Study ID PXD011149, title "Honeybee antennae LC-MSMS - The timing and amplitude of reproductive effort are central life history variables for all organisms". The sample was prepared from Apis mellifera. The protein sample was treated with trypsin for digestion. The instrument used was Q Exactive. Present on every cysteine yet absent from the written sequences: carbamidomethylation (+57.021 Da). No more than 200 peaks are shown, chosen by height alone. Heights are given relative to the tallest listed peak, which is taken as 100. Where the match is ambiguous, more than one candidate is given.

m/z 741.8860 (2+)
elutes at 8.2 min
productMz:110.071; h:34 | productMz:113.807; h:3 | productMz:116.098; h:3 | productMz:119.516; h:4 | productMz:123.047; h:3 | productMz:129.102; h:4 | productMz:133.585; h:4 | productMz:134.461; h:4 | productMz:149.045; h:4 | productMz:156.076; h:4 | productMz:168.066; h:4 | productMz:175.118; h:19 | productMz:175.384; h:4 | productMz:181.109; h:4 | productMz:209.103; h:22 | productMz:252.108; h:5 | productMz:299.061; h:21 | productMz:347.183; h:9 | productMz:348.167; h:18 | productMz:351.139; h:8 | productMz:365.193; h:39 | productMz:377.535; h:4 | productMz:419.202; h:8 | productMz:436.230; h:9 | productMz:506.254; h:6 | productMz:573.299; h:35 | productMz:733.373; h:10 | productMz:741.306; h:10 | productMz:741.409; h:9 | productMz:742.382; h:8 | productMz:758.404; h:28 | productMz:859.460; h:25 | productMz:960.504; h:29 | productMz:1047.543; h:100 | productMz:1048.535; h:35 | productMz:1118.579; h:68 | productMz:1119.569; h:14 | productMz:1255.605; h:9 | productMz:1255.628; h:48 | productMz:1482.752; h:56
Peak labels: Imm-H (110.071), y1 (175.118), internal HA-CO (181.109), internal HA (209.103), internal NH (252.108), b3-H2O (347.183), b3-NH3 (348.167), b3 (365.193), b4-NH3 (419.202), b4 (436.230), y5 (573.299), prec-NH3²⁺ (733.373), y8 (859.460), y9 (960.504), y10 (1047.543), y11 (1118.579), y12 (1255.628)
Proposed peptide: LNHASTTGKPTAER (0.99)
Molecular formula: C61H103N21O22; Mass error: -0.8 ppm; Protein match: tRNA selenocysteine-associated protein 1 (551421, A0A7M7R7R0); Taxon: Apis mellifera; Neutral mass: 1481.757 Da; Stretches of unproven order: L1-N2, T7-K9, P10-E13